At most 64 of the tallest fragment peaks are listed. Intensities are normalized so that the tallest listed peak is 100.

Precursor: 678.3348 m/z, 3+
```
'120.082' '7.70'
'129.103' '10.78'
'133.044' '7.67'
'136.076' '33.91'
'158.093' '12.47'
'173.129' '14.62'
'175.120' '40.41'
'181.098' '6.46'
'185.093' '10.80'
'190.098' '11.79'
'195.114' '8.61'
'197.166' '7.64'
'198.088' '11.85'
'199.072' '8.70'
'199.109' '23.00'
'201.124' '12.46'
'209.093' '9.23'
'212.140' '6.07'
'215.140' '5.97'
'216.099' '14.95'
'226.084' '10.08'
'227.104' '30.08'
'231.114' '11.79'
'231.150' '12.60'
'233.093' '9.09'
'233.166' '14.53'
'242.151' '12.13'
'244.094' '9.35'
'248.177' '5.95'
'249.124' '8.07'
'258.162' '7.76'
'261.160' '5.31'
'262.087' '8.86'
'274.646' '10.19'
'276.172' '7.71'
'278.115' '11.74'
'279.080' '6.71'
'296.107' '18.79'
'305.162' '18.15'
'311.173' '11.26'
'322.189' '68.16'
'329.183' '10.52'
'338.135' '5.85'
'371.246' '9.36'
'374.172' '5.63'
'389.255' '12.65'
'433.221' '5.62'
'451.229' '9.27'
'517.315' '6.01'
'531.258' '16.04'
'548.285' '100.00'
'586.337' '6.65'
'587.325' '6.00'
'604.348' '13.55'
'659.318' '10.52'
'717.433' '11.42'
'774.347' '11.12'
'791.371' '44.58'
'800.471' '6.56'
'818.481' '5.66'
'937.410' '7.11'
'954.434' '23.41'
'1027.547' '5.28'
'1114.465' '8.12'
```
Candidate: KFIQSLTTC(+57.02)YNEPEFR - near certain
Share of listed intensity explained: 84%; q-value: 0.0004; Taxon: Mytilus galloprovincialis
Marked peaks: immonium F (120.08), immonium C(cam) (133.04), immonium Y (136.08), y1-NH3 (158.09), internal SL-CO (173.13), y1 (175.12), internal QS-H2O (198.09), internal EP-CO (199.11), internal SL (201.12), internal EP-H2O (209.09), internal LT (215.14), internal QS (216.10), internal NE-H2O (226.08), internal EP (227.10), internal FI-CO (233.17), internal IQ (242.15), internal NE (244.09), a2 (248.18), b2-H2O (258.16), internal FI (261.16), internal TC(+57.02) (262.09), y4²⁺ (274.65), b2 (276.17), internal YN (278.12), y2-NH3 (305.16), internal IQS-H2O (311.17), y2 (322.19), internal IQS (329.18), b3-H2O (371.25), internal PEF (374.17), b3 (389.26), y3-H2O (433.22), y3 (451.23), b4 (517.32), y4-NH3 (531.26), y4 (548.29), b5-H2O (586.34), b5-NH3 (587.33), b5 (604.35), y5-H2O (659.32), b6 (717.43), y6-NH3 (774.35), y6 (791.37), b7-H2O (800.47), b7 (818.48), y7-NH3 (937.41), y7 (954.43), y8 (1114.47)

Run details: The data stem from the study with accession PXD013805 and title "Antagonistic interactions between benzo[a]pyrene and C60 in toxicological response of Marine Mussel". The sample material stems from Mytilus galloprovincialis. Conditions of this sample: material: digestive gland. Protease: trypsin. Measurements were performed with LTQ Orbitrap Velos as the instrument.